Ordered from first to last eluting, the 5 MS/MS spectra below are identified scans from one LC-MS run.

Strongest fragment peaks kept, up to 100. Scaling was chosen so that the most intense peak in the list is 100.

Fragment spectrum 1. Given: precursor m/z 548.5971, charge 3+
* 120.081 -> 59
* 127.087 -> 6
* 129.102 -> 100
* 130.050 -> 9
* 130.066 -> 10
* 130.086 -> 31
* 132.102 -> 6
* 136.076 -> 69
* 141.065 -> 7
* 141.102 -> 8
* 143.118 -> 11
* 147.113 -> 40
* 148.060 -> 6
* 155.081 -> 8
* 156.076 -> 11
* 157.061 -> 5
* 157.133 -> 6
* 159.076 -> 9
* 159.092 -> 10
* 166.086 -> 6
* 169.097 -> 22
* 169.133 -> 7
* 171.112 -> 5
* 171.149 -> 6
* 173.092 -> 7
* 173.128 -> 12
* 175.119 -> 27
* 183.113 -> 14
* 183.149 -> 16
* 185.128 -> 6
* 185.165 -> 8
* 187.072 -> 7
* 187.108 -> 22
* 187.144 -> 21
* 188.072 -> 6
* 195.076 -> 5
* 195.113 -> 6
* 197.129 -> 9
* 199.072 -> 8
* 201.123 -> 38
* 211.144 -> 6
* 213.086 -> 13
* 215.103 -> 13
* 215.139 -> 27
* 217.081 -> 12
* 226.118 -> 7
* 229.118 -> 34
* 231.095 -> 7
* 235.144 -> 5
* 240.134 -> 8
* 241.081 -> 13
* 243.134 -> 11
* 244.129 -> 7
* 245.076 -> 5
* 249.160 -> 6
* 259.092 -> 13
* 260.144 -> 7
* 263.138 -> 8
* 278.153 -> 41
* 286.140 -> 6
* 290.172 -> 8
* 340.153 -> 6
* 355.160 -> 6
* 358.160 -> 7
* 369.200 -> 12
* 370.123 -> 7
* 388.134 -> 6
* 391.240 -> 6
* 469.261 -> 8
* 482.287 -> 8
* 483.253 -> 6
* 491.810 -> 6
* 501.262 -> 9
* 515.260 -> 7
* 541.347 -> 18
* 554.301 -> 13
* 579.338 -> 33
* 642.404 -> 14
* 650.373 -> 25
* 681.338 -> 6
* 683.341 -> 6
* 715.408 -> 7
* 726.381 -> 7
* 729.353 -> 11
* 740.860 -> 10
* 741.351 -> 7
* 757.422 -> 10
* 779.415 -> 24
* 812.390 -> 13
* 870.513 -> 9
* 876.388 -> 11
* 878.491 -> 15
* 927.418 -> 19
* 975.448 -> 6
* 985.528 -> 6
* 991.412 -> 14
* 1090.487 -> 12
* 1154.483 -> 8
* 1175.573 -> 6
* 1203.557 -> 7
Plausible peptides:
1. VDM[+15.9949]AGRDLTDYLMK - 0.90
PTMs: oxidation on M3
Calculated mass: 1642.7695 Da
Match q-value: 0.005
Precursor neutral mass: 1642.769 Da
Peak identities: 129.102 (y1-H2O), 136.076 (imm Y), 278.153 (y2), 147.113 (y1), 130.086 (y1-NH3), 187.108 (a2), 215.103 (b2), 554.301 (y4), 1090.487 (b10), 260.144 (y2-H2O), 391.240 (y3), 975.448 (b9)

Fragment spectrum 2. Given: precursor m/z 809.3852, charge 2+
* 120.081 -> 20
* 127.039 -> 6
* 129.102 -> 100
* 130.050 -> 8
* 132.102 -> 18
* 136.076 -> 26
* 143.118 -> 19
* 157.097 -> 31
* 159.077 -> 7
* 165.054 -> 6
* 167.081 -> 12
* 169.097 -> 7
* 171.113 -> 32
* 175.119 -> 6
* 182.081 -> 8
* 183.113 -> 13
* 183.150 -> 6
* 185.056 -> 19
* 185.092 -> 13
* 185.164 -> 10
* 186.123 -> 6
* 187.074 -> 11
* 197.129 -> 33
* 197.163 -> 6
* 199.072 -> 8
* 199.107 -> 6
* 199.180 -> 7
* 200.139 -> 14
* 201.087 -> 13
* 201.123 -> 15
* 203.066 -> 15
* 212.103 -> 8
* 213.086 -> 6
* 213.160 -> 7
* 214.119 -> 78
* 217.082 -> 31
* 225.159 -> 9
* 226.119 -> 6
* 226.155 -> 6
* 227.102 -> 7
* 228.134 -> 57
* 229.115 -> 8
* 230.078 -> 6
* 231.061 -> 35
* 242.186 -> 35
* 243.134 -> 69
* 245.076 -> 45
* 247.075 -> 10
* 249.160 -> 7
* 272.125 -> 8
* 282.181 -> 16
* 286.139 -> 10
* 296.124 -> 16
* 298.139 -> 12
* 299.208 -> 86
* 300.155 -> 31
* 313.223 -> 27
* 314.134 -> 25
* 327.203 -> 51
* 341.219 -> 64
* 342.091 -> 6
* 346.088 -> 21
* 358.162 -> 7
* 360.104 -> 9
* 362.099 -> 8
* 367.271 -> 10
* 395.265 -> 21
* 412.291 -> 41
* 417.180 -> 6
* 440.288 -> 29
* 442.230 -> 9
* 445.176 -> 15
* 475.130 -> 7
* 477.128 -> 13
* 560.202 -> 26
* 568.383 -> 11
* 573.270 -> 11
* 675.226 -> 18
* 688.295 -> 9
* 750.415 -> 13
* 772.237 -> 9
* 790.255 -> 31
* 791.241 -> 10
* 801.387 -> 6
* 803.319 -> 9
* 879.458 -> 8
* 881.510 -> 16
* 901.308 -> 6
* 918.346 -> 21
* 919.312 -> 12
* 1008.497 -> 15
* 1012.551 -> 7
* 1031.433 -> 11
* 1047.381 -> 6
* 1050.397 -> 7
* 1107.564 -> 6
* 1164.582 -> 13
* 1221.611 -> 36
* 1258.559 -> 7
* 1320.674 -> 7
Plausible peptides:
1. VGGLLKPSEMDDDEL - 0.85
2. another sequence or form - 0.15
PTMs: none
Calculated mass: 1616.7604 Da
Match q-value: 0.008
Source protein: Exportin-1 (AA0117_g5391, A0A177DGA0)
Precursor neutral mass: 1616.756 Da
Peak identities: 129.102 (a2), 299.208 (a4), 214.119 (b3), 243.134 (y2-H2O), 341.219 (internal GGLL), 228.134 (internal GGL), 327.203 (b4), 412.291 (a5), 157.097 (b2), 440.288 (b5), 560.202 (internal PSEMD), 314.134 (internal PSE), 346.088 (internal DDD), 132.102 (y1), 675.226 (internal PSEMDD), 881.510 (b9), 296.124 (internal PSE-H2O), 445.176 (internal PSEM), 477.128 (internal MDDD), 568.383 (b6), 442.230 (internal KPSE), 360.104 (internal DDE), 362.099 (internal MDD), 1012.551 (b10), 358.162 (y3-H2O), 475.130 (internal DDDE), 1050.397 (y9), 342.091 (internal DDE-H2O), 186.123 (a3)

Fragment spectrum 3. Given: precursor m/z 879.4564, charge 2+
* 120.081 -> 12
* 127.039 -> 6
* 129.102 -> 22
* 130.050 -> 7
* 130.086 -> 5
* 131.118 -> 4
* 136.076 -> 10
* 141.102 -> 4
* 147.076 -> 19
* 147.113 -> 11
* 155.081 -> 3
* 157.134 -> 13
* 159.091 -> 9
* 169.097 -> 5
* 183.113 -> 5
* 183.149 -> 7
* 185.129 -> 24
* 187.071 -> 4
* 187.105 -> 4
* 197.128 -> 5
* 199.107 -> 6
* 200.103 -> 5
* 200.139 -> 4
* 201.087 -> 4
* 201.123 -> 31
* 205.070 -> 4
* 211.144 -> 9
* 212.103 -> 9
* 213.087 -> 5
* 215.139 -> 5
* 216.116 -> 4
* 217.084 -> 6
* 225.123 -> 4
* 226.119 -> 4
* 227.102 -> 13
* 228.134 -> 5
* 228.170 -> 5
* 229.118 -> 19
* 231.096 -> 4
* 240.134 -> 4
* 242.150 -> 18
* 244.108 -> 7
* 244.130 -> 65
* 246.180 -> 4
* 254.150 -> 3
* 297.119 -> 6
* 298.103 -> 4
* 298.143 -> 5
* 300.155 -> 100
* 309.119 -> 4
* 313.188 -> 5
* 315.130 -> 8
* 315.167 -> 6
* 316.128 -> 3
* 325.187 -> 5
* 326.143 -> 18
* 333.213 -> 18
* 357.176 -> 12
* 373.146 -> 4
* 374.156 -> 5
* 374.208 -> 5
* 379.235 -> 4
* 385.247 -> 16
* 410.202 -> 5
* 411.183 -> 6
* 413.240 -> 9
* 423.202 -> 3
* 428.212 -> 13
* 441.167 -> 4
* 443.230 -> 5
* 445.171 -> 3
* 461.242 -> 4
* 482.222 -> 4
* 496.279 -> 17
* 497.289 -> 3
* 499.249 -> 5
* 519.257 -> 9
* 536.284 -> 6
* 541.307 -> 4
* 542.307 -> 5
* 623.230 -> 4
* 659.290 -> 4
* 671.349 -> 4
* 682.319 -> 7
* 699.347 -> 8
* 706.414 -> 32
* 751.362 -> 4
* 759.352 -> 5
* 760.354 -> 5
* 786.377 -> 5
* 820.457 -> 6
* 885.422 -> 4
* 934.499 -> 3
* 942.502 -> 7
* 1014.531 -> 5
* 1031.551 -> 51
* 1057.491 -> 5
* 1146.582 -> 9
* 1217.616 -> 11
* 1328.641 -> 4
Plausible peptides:
1. LADLQADPNNPLYSVK - 0.99
PTMs: none
Calculated mass: 1756.8996 Da
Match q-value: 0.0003
Source protein: RNA helicase (AA0117_g8941, A0A177DBL2)
Precursor neutral mass: 1756.898 Da
Peak identities: 300.155 (b3), 1031.551 (y9), 706.414 (y6), 185.129 (b2), 129.102 (y1-H2O), 333.213 (y3), 496.279 (y4), 385.247 (a4), 157.134 (a2), 428.212 (internal ADLQ), 357.176 (internal DLQ), 147.113 (y1), 1217.616 (y11), 136.076 (imm Y), 1146.582 (y10), 413.240 (b4), 699.347 (internal PNNPLY), 315.130 (internal QAD), 820.457 (y7), 536.284 (internal PNNPL), 130.086 (y1-NH3), 313.188 (internal LQA), 228.170 (y2-H2O), 1014.531 (y9-NH3), 325.187 (internal NPL), 374.208 (internal PLY), 1328.641 (y12-NH3), 246.180 (y2), 461.242 (internal PLYS), 423.202 (internal PNNP), 934.499 (y8)

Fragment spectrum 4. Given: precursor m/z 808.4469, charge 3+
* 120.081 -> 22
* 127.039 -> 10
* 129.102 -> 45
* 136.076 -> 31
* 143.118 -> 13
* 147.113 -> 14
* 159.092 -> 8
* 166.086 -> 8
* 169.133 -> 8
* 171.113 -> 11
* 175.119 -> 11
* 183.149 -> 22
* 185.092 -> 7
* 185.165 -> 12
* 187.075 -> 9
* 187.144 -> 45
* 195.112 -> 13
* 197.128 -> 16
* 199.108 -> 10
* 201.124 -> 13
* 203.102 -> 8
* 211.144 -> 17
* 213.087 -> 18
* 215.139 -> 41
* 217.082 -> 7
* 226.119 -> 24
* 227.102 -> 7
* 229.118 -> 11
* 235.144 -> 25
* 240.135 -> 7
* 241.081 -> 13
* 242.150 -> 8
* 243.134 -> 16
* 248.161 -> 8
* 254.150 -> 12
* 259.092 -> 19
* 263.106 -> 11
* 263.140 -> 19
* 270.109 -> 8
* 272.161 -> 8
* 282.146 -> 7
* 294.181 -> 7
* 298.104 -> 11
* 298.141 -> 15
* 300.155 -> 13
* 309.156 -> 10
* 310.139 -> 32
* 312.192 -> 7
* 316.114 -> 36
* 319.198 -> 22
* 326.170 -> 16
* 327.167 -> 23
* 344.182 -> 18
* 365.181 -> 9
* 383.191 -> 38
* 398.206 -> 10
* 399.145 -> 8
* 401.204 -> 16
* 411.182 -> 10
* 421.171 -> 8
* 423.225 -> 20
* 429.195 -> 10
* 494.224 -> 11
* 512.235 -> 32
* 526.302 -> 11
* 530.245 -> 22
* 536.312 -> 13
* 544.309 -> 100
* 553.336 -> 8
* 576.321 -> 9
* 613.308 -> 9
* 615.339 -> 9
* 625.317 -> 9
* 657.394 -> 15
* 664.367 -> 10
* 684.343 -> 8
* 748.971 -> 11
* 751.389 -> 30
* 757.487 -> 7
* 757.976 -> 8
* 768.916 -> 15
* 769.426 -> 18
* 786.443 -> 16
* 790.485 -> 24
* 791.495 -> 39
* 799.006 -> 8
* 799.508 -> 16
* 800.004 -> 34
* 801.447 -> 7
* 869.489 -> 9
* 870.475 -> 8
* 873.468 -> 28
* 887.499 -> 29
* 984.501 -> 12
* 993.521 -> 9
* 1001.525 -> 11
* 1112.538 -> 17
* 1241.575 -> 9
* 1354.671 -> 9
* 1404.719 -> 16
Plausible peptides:
1. IKGYNPLTPPDLLQSEIPQTAK - 0.90
PTMs: none
Calculated mass: 2422.3108 Da
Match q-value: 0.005
Source protein: Phospho-2-dehydro-3-deoxyheptonate aldolase (AA0117_g7698, A0A177DNZ4)
Precursor neutral mass: 2422.319 Da
Peak identities: 544.309 (y5), 129.102 (y1-H2O), 310.139 (internal PPD), 136.076 (imm Y), 887.499 (b8), 873.468 (y8), 327.167 (internal PQT), 319.198 (y3), 423.225 (internal PPDL), 769.426 (b7-NH3), 326.170 (internal PDL), 657.394 (y6), 768.916 (y14^2), 147.113 (y1), 536.312 (internal PPDLL), 201.124 (y2-NH3), 984.501 (y9-NH3), 1001.525 (y9), 526.302 (y5-H2O), 664.367 (internal PPDLLQ), 309.156 (internal PQT-H2O), 398.206 (internal PQTA), 869.489 (b8-H2O), 870.475 (b8-NH3), 312.192 (internal PLT), 294.181 (internal PLT-H2O)

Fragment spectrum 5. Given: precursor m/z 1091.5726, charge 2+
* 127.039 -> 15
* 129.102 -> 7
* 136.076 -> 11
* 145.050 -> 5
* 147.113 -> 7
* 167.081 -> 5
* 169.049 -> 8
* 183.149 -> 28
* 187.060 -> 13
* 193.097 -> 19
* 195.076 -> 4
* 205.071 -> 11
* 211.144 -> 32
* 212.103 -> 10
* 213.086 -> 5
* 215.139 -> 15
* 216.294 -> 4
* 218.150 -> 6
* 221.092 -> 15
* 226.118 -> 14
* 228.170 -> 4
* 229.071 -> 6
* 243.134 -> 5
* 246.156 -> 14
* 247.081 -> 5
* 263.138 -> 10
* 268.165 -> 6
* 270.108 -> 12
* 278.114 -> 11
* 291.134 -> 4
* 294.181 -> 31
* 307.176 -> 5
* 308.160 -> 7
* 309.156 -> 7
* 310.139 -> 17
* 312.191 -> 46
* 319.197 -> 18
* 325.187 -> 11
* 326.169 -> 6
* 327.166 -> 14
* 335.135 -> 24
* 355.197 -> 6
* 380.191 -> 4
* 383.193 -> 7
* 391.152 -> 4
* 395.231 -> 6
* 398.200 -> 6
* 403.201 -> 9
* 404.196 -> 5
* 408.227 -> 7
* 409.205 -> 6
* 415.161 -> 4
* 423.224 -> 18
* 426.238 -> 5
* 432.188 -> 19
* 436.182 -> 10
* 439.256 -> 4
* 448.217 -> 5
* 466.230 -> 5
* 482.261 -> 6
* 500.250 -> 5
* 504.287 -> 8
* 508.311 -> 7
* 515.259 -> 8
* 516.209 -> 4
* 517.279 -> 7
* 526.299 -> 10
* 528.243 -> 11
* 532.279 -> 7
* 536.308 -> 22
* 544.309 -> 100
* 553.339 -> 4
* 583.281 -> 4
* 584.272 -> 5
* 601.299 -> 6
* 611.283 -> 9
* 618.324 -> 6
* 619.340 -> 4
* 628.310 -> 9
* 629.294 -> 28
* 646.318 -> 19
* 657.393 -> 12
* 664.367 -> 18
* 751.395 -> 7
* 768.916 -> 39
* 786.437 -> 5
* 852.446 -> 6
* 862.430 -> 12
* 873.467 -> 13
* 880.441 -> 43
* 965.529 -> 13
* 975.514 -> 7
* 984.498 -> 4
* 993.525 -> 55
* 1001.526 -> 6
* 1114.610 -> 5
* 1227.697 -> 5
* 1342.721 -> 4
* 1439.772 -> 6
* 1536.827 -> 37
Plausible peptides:
1. GYNPLTPPDLLQSEIPQTAK - 0.99
PTMs: none
Calculated mass: 2181.1317 Da
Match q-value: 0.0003
Source protein: Phospho-2-dehydro-3-deoxyheptonate aldolase (AA0117_g7698, A0A177DNZ4)
Precursor neutral mass: 2181.131 Da
Peak identities: 544.309 (y5), 312.191 (internal PLT), 768.916 (y14^2), 1536.827 (y14), 294.181 (internal PLT-H2O), 629.294 (b6-NH3), 335.135 (b3), 536.308 (internal PPDLL), 646.318 (b6), 432.188 (b4), 193.097 (a2), 664.367 (internal PPDLLQ), 319.197 (y3), 423.224 (internal PPDL), 310.139 (internal PPD), 221.092 (b2), 327.166 (internal PQT), 873.467 (y8), 657.393 (y6), 528.243 (b5-NH3), 325.187 (internal NPL), 136.076 (imm Y), 526.299 (y5-H2O), 628.310 (b6-H2O), 309.156 (internal PQT-H2O), 147.113 (y1), 129.102 (y1-H2O), 1439.772 (y13), 1001.526 (y9), 398.200 (internal PQTA), 218.150 (y2), 618.324 (a6), 326.169 (internal PDL), 426.238 (internal NPLT), 1227.697 (y11), 1114.610 (y10), 786.437 (y7), 404.196 (a4), 415.161 (b4-NH3), 1342.721 (y12), 439.256 (internal PDLL), 984.498 (y9-NH3)

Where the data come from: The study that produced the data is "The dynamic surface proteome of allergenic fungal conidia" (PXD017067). Recorded for this sample: organism: Alternaria alternata; material: resting conidia. For digestion, trypsin was used. Analysis was carried out on Q Exactive.